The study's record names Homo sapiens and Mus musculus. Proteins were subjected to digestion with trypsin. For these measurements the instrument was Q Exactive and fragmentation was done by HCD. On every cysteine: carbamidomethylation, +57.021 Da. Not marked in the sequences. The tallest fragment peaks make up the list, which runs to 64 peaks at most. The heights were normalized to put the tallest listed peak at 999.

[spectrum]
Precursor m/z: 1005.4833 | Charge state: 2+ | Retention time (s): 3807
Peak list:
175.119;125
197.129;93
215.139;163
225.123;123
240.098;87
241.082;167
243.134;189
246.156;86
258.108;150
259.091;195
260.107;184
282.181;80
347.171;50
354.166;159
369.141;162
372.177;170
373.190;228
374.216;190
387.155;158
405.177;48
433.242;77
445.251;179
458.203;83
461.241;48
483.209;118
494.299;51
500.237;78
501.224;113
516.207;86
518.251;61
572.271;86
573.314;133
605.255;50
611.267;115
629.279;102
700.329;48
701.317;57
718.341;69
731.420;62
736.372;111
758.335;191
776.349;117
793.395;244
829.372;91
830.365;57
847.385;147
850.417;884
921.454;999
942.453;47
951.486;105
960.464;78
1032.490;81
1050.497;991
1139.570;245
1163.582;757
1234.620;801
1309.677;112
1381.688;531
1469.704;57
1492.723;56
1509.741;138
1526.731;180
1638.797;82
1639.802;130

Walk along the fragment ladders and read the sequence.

The precursor, m/z 1005.4833 with charge state 2+, has neutral mass 2008.952 Da.

y series, read from the C-terminus, starting from water plus a proton (19.018):
y1 175.119: +156.101 = R
y2 246.156: +71.037 = A
y ion 374.216: +128.060 = tentatively Q, or A + G, order unknown
y ion 445.251: +71.035 = A
y ion 573.314: +128.063 = Q
y ion 736.372: +163.058 = Y
y ion 793.395: +57.023 = G
y ion 850.417: +57.022 = G
y ion 921.454: +71.037 = A
y ion 1050.497: +129.043 = E
y ion 1163.582: +113.085 = L/I
y ion 1234.620: +71.038 = A
y ion 1381.688: +147.068 = F
y ion 1509.741: +128.053 = Q
y ion 1638.797: +129.056 = E
Interval from the last y ion to the full peptide (MH+): 371.16 = an unresolved gap

From the N-terminus, the b series, with one proton (1.007) as its origin:
b2 243.134: +242.127 = tentatively E + L/I, or K + N, order unknown
b3 372.177: +129.043 = E
b4 501.224: +129.047 = E
b5 629.279: +128.055 = Q
b6 776.349: +147.070 = F
b7 847.385: +71.036 = A
b8 960.464: +113.079 = L/I

So far the sequence reads [gap 242.127]EEQFALEAGGYQA[gap 128.060]AR, with masses in place of the unread parts. Each L may be isoleucine.

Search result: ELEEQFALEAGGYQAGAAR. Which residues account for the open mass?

EL weighs 242.127, for the gap of 242.127.
GA weighs 128.059, for the gap of 128.060.
Total: 2008.949 Da calculated, 2008.952 Da from the precursor.

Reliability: 99%
Identified fragments: 921.454 y10; 1050.497 y11; 850.417 y9; 1234.620 y13; 1163.582 y12; 1381.688 y14; 793.395 y8; 259.091 internal-EE; 758.335 b6-H2O; 374.216 y4; 243.134 b2; 445.251 y5; 372.177 b3; 241.082 internal-EE-H2O; 215.139 a2; 369.141 internal-EEQ-H2O; 354.166 b3-H2O; 387.155 internal-EEQ; 258.108 internal-EQ; 847.385 b7; 1509.741 y15; 573.314 y6; 1639.802 y16 M+1; 175.119 y1; 225.123 b2-H2O; 483.209 b4-H2O; 776.349 b6; 611.267 b5-H2O; 501.224 b4; 736.372 y7; 629.279 b5; 829.372 b7-H2O; 240.098 internal-EQ-H2O; 246.156 y2; 1638.797 y16; 1032.490 y11-H2O; 500.237 internal-LEEQ; 960.464 b8; 830.365 b7-NH3; 1492.723 y15-NH3; 347.171 internal-QFA; 405.177 internal-EQF; 461.241 internal-FALE; 942.453 b8-H2O